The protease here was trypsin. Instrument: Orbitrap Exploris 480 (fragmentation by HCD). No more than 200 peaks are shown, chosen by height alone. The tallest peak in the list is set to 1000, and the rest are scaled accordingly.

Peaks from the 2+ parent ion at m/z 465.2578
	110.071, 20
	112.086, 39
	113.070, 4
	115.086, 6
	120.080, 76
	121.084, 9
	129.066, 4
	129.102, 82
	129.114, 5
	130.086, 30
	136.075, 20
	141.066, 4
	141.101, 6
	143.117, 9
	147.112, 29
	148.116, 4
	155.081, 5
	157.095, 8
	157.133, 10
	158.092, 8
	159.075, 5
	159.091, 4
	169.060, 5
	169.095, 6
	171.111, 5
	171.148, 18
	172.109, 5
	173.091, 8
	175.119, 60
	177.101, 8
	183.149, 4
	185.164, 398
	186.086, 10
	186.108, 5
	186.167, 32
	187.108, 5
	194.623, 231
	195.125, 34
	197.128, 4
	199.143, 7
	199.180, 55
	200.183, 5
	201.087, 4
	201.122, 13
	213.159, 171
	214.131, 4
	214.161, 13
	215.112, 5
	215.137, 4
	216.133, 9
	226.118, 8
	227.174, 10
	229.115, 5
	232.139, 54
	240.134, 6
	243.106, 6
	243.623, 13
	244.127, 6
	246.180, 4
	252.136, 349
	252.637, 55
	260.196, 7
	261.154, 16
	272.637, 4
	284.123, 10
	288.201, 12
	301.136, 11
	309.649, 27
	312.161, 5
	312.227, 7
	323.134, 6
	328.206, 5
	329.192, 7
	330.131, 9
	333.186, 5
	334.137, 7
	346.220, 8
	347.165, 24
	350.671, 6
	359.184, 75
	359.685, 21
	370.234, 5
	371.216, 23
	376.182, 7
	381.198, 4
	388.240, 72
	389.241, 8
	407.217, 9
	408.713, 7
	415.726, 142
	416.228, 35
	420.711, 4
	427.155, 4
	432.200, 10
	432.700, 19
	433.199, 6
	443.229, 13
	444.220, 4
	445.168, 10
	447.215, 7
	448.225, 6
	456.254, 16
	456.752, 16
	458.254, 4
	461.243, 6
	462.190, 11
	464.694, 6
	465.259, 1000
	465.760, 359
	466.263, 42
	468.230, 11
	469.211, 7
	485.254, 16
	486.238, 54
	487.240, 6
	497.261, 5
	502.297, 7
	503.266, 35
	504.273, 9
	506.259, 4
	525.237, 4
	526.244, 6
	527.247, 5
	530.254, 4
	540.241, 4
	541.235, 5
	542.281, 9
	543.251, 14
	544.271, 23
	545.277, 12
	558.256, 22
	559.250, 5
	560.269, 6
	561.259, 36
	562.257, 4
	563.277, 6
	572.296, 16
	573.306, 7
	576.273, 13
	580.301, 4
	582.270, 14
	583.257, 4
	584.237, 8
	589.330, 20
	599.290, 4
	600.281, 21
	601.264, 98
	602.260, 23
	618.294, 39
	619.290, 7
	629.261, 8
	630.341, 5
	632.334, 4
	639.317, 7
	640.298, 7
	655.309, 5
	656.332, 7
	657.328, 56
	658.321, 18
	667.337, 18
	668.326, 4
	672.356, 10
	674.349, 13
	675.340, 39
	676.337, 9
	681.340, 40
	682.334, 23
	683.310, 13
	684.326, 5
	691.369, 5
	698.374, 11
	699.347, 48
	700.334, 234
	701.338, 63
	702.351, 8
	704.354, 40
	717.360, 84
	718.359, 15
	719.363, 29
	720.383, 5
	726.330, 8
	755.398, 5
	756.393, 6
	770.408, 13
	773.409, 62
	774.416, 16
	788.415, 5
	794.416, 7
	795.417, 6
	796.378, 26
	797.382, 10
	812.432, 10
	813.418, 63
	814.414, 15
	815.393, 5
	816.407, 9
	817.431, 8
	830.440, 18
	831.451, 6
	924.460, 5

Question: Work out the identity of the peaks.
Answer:
- 175.119: y1
- 232.139: y2
- 388.240: y3
- 503.266: y4
- 252.136: y4^2
- 618.294: y5
- 309.649: y5^2
- 717.360: y6
- 359.184: y6^2
- 830.440: y7
- 415.726: y7^2
- 213.159: b2
- 312.227: b3
- 542.281: b5
- 698.374: b6
- 755.398: b7
- 158.092: y1-17
- 214.131: y2-18
- 215.112: y2-17
- 371.216: y3-17
- 485.254: y4-18
- 486.238: y4-17
- 243.623: y4-17^2
- 600.281: y5-18
- 601.264: y5-17
- 301.136: y5-17^2
- 699.347: y6-18
- 700.334: y6-17
- 350.671: y6-17^2
- 812.432: y7-18
- 813.418: y7-17
- 407.217: y7-17^2
- 185.164: a2
- 456.254: parent-18^2
- 465.259: parent^2
- 112.086: imm(R-17)
- 129.114: imm(R)
- 186.167: a2 iso1
- 214.161: b2 iso1
- 244.127: y4-17^2 iso1
- 252.637: y4^2 iso1
- 359.685: y6^2 iso1
- 389.241: y3 iso1
- 416.228: y7^2 iso1
- 456.752: parent-18^2 iso1
- 465.760: parent^2 iso1
- 466.263: parent^2 iso2
- 487.240: y4-17 iso1
- 504.273: y4 iso1
- 701.338: y6-17 iso1
- 718.359: y6 iso1
- 814.414: y7-17 iso1

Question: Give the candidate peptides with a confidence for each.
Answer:
1. VIVDDRGR - 99%

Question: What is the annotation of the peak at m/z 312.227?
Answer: The identity of the m/z 312.227 peak is b3: the first 3 residues (VIV), charge 1+.

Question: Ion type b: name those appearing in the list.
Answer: b2, b3, b5, b6 and b7.